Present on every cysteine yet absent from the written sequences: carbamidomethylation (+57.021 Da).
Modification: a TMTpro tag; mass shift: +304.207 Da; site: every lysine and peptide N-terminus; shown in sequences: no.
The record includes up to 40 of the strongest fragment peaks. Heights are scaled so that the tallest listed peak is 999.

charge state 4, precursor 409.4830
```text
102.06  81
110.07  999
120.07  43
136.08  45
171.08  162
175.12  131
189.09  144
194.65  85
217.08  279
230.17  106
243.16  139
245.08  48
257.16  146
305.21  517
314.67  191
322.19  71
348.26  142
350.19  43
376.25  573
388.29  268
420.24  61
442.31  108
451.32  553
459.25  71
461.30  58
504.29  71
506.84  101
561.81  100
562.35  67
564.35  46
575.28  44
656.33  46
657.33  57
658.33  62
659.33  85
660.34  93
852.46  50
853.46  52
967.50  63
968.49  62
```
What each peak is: 102.06 = immonium E | 110.07 = immonium H | 257.16 = b2++ | 305.21 = cleaved tag | 314.67 = b3++ | 348.26 = a1 | 350.19 = b4++ | 376.25 = b1 | 451.32 = y1 | 504.29 = y6++ | 561.81 = y7++ | 562.35 = y2-H2O
What it could be:
1) AHDAAEREK: 0.99
Precursor mass error: -0.3 ppm
Share of listed intensity explained: 57%
Backbone bonds with an ion: 5 of 8
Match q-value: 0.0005
Neutral mass: 1633.903 Da
Order not shown by the fragments: A5-E8

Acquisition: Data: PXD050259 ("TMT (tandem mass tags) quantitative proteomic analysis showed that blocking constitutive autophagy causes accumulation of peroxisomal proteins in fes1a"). Sampled organism(s): Arabidopsis thaliana. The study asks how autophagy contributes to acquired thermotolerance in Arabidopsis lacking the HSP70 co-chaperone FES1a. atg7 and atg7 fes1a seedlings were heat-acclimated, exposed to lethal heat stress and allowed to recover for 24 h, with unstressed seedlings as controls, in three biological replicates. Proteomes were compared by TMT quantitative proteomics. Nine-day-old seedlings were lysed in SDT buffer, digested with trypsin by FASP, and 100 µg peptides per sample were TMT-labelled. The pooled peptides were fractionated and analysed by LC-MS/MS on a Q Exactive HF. The sample: material: seedlings; medium: MS solid medium. Enzyme used for proteolysis: trypsin. Peptides were fragmented with HCD and the spectra were recorded on Q Exactive HF.